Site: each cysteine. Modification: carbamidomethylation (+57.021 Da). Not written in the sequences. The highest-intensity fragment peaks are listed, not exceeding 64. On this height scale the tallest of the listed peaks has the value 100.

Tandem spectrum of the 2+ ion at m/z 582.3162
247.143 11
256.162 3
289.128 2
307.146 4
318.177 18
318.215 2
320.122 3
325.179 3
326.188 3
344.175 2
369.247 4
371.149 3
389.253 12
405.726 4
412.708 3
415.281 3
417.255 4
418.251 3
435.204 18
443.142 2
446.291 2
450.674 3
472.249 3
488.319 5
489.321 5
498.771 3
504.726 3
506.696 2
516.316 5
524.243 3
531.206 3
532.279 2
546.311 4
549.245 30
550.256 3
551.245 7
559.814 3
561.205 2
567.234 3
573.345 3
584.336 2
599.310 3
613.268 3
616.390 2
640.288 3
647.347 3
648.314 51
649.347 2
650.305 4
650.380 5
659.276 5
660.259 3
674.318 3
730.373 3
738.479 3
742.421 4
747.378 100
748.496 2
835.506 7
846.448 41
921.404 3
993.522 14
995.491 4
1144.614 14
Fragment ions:
* 307.146 = y2 +CK
* 435.204 = y4 +GA
* 549.245 = y5 +N
* 648.314 = y6 +V
* 747.378 = y7 +V
* 846.448 = y8 +V
* 993.522 = y9 +F
* 318.177 = b3 +GLF
* 417.255 = b4 +V
* 516.316 = b5 +V
* 389.253 = a4
* 247.143 = internal-FV
Call: GLFVVVNGACK, 0.99
Modified residues: only the fixed ones
Chemical formula: C52H86N14O14S
Calculated monoisotopic mass: 1162.6169 Da
Explained intensity: 63%
Bonds covered: 7 of 10
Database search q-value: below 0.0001
Precursor neutral mass: 1162.618 Da
Termini: one end was not made by the enzyme

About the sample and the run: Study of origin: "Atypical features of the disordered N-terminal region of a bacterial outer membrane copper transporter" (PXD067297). Sample organism: Caulobacter vibrioides NA1000. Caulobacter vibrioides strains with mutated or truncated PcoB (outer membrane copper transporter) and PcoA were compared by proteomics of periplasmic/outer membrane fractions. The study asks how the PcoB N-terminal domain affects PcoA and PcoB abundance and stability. Sample details: strain: NA1000; medium: PYE. Cleaved with trypsin. Tandem mass spectra were obtained on timsTOF Pro.